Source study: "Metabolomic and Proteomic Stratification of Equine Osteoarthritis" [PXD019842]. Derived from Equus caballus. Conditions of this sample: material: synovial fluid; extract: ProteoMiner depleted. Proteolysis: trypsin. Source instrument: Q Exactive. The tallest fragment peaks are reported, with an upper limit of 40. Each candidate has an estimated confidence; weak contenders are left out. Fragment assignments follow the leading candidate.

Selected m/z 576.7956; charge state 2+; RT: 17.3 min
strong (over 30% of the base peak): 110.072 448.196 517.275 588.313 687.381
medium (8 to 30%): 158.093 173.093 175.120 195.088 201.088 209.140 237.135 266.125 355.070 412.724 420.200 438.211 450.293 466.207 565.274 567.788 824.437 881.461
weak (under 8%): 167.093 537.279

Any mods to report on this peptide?
None.

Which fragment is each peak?
175.12 y_1, 517.28 y_5, 588.31 y_6, 687.38 y_7, 824.44 y_8, 412.72 y_8(2+), 881.46 y_9, 201.09 b_2, 466.21 b_5, 565.27 b_6, 158.09 y_1-17, 448.20 b_5-18, 173.09 a_2, 438.21 a_5, 537.28 a_6, 567.79 precursor-18(2+), 167.09 internal GH-28, 195.09 internal GH, 209.14 internal HV-28, 237.14 internal HV, 266.13 internal AGH, 110.07 immonium H

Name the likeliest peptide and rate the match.
EAAGHVAPTGSR
ID confidence: near certain
Also possible: -

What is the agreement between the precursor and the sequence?
Theoretical m/z 576.7914; mass error +7.2 ppm.